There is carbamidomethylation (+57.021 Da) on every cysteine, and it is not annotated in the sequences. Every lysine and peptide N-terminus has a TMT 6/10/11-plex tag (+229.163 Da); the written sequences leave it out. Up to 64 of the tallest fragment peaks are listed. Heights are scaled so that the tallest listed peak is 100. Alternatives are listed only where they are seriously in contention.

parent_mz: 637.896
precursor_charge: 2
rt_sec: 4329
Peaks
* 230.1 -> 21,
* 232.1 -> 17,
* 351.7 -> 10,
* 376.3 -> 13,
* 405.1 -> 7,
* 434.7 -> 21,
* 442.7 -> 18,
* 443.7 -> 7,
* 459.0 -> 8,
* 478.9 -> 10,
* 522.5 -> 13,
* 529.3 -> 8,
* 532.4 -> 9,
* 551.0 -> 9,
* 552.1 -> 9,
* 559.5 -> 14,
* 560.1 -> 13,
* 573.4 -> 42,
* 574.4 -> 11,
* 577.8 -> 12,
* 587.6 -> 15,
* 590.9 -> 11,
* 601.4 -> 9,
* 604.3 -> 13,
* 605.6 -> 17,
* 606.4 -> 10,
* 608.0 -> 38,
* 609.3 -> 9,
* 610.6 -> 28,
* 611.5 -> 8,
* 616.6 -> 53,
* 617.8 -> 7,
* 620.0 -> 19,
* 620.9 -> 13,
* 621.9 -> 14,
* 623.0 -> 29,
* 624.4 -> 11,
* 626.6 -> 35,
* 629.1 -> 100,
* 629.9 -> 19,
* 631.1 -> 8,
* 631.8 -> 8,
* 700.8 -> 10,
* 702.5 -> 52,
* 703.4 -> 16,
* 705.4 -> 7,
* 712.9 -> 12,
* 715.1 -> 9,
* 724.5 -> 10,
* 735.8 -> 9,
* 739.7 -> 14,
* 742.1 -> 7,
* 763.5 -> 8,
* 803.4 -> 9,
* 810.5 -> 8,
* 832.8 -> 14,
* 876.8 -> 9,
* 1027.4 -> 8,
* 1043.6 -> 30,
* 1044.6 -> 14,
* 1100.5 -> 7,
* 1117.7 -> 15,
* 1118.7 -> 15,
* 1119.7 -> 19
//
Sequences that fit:
1) KDVLEGR, 0.80
Precursor neutral mass: 1273.777 Da
Assigned peaks: precursor-18(2+) = 629.1, b2 = 702.5, y5 = 573.4, b5 = 1043.6, y2 = 232.1, b2 iso1 = 703.4, a1 = 559.5, b5 iso1 = 1044.6, y5 iso1 = 574.4

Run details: Organism(s): Homo sapiens. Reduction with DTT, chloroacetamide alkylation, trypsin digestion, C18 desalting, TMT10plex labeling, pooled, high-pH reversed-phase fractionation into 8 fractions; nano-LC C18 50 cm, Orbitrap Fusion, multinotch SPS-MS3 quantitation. The proteins were cleaved with trypsin. The fragmentation method was CID, and the measurements were made on Orbitrap Fusion. The fragment scans are low resolution (about ±0.5 m/z).